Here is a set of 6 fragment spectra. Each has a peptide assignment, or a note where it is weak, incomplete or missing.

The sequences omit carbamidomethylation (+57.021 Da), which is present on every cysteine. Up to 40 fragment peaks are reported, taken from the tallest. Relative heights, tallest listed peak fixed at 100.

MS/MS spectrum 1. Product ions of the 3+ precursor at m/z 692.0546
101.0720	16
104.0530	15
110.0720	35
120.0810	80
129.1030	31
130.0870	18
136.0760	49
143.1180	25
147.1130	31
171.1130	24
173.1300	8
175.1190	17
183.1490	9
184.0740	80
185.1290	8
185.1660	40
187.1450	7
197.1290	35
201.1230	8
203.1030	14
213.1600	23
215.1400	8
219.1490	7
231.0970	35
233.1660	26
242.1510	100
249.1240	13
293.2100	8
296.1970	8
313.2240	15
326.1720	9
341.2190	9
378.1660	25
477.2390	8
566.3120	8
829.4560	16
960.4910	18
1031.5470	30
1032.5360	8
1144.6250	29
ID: GALVLTEFVIAMHLLTSMK (0.90)
Error: +2.6 ppm; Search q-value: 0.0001
Peak identities: 147.1130 (y_1), 829.4560 (y_7), 960.4910 (y_8), 1031.5470 (y_9), 1144.6250 (y_10), 242.1510 (b_3), 341.2190 (b_4), 129.1030 (y_1-H2O), 130.0870 (y_1-NH3), 101.0720 (a_2), 313.2240 (a_4), 185.1290 (AL internal), 185.1660 (LV-CO internal), 187.1450 (LT-CO internal), 197.1290 (LT-H2O internal), 203.1030 (TE-CO internal), 213.1600 (LV internal), 215.1400 (LT internal), 231.0970 (TE internal), 378.1660 (TEF internal), 477.2390 (TEFV internal), 104.0530 (imm M), 110.0720 (imm H), 120.0810 (imm F)

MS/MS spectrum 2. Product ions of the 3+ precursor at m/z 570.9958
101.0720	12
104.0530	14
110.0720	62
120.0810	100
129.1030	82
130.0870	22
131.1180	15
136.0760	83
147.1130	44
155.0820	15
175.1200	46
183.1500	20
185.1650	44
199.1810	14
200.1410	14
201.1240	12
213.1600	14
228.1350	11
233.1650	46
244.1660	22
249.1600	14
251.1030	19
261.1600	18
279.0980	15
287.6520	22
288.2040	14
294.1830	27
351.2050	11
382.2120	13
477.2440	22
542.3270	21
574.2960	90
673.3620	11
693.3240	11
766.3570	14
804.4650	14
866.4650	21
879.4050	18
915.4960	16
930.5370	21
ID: KLEVLSPGLTVPGASSR (0.90)
Error: -1.2 ppm; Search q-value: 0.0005
Peak identities: 175.1200 (y_1), 477.2440 (y_5), 574.2960 (y_6), 287.6520 (y_6^2), 673.3620 (y_7)

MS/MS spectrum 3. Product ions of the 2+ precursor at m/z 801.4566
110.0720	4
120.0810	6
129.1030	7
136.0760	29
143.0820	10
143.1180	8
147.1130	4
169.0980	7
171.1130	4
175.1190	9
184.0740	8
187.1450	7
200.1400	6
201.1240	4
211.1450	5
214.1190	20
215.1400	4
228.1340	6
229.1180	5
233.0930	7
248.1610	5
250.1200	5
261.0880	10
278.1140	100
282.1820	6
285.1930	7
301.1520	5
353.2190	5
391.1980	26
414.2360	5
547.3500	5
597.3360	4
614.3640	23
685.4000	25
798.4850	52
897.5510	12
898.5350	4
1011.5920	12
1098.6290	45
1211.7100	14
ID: YNIISNVIAPIAASR (0.99)
Error: +3.1 ppm; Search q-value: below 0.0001
Peak identities: 175.1190 (y_1), 614.3640 (y_6), 685.4000 (y_7), 798.4850 (y_8), 897.5510 (y_9), 1011.5920 (y_10), 1098.6290 (y_11), 1211.7100 (y_12), 278.1140 (b_2), 391.1980 (b_3), 597.3360 (y_6-NH3), 261.0880 (b_2-NH3), 250.1200 (a_2), 143.0820 (AA internal), 169.0980 (AP internal), 200.1400 (NI-CO internal), 201.1240 (IS internal), 211.1450 (PI internal), 214.1190 (NV internal), 228.1340 (NI internal), 282.1820 (IAP internal), 301.1520 (SNV internal), 353.2190 (APIA internal), 414.2360 (ISNV internal), 136.0760 (imm Y)

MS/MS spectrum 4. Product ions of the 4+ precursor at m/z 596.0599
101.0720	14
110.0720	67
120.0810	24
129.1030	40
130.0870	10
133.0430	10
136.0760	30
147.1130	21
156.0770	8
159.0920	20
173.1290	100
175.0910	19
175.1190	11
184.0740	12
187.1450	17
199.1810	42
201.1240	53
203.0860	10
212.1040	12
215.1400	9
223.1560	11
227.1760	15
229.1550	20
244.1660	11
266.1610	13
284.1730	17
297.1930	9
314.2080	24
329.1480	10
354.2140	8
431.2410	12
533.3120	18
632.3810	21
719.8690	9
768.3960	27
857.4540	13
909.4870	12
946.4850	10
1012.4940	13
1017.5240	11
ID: TVLITGCTPGGIGHALCLEFHK (0.90)
Error: +3.1 ppm; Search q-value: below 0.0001
Peak identities: 147.1130 (y_1), 284.1730 (y_2), 431.2410 (y_3), 946.4850 (y_7), 1017.5240 (y_8), 719.8690 (y_13^2), 768.3960 (y_14^2), 201.1240 (b_2), 314.2080 (b_3), 129.1030 (y_1-H2O), 130.0870 (y_1-NH3), 266.1610 (y_2-H2O), 173.1290 (a_2), 187.1450 (IT-CO internal), 199.1810 (LI-CO internal), 212.1040 (PGG internal), 215.1400 (IT internal), 227.1760 (LI internal), 110.0720 (imm H), 120.0810 (imm F), 133.0430 (imm C(cam))

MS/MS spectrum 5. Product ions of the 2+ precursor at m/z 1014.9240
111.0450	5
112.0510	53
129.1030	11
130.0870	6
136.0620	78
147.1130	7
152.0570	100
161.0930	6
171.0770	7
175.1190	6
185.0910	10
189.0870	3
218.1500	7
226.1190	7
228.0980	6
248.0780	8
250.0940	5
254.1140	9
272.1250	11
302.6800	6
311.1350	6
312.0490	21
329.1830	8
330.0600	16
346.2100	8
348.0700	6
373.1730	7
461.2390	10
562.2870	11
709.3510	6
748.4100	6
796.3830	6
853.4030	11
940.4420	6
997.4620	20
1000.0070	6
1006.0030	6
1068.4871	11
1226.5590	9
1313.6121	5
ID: STTTGS(ph)TSGTAGSGSFTDQAK (0.30); or STT(ph)TGSTSGTAGSGSFTDQAK (0.15); or STTTGST(ph)SGTAGSGSFTDQAK (0.15); or S(ph)TTTGSTSGTAGSGSFTDQAK (0.10); or anything else (0.30)
The site of the modification is ambiguous.
Peak identities, taking the likeliest candidate: 147.1130 (y_1), 218.1500 (y_2), 346.2100 (y_3), 461.2390 (y_4), 562.2870 (y_5), 709.3510 (y_6), 796.3830 (y_7), 853.4030 (y_8), 940.4420 (y_9), 997.4620 (y_10), 1068.4871 (y_11), 1226.5590 (y_13), 1313.6121 (y_14), 189.0870 (b_2), 129.1030 (y_1-H2O), 130.0870 (y_1-NH3), 329.1830 (y_3-NH3), 171.0770 (b_2-H2O), 272.1250 (b_3-H2O), 373.1730 (b_4-H2O), 161.0930 (a_2)

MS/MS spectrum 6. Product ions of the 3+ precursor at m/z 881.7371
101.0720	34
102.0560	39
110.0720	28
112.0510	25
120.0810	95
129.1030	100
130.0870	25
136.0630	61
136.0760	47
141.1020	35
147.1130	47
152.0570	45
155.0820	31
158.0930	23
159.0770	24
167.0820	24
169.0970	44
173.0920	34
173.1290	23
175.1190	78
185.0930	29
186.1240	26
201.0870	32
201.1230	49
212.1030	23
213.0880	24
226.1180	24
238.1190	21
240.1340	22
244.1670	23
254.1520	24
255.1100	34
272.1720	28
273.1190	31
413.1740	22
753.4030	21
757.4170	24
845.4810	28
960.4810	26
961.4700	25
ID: ASS(ph)SANGVM(ox)NINDLEAQGTDLQIAK (0.20); or ASSS(ph)ANGVM(ox)NINDLEAQGTDLQIAK (0.20); or ASSSANGVM(ox)NINDLEAQGT(ph)DLQIAK (0.15); or anything else (0.45)
The site of the modification is ambiguous.
Peak identities, taking the likeliest candidate: 147.1130 (y_1), 845.4810 (y_8), 159.0770 (b_2), 129.1030 (y_1-H2O), 130.0870 (y_1-NH3), 201.1230 (y_2-NH3), 101.0720 (imm Q), 102.0560 (imm E)

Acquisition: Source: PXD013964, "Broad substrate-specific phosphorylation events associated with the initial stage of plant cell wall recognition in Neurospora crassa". The specimen is from Neurospora crassa. Protein cleavage by trypsin. The peptides were measured on Q Exactive.